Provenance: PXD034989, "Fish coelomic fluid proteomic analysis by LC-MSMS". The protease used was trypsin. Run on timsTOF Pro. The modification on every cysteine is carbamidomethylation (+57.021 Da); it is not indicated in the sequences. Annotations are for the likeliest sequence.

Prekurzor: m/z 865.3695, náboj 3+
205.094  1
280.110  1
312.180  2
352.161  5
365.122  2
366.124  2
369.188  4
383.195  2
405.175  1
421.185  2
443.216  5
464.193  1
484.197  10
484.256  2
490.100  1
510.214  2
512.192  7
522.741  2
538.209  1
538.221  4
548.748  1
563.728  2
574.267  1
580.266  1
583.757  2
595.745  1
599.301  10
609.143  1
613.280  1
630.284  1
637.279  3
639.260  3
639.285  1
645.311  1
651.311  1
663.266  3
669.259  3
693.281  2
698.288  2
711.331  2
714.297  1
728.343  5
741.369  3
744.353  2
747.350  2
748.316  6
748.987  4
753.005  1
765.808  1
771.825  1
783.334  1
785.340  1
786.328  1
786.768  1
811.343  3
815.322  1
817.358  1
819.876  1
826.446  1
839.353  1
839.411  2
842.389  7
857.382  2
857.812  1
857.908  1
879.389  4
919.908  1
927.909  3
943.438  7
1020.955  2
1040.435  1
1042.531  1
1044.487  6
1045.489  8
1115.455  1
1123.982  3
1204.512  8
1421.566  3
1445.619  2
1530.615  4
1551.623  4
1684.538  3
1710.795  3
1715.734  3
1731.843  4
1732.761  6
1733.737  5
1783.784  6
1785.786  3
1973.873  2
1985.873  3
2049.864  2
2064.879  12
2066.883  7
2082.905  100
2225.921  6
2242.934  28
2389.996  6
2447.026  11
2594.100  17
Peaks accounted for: 312.180 [y_2]; 443.216 [y_3]; 599.301 [y_5]; 728.343 [y_6]; 842.389 [y_7]; 943.438 [y_8]; 1044.487 [y_9]; 522.741 [y_9^2]; 1204.512 [y_10]; 1783.784 [y_15]; 927.909 [y_16^2]; 1985.873 [y_17]; 2082.905 [y_18]; 2242.934 [y_19]; 748.316 [y_19^3]; 2389.996 [y_20]; 2447.026 [y_21]; 205.094 [b_2]; 352.161 [b_3]; 512.192 [b_4]; 510.214 [b_9^2]; 639.260 [b_11^2]; 711.331 [y_6-NH3]; 2064.879 [y_18-H2O]; 2225.921 [y_19-NH3]; 484.197 [a_4]; 2594.100 [prec]
Plausible peptides:
- FGFCPMAAHEELCTTNEGVMHR | 99%
Elemental formula: C109H164N32O34S4 | Calculated mass: 2593.0971 Da | Precursor error: -4.0 ppm | Bonds covered: 17 of 21 | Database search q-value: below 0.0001 | Measured neutral mass: 2593.087 Da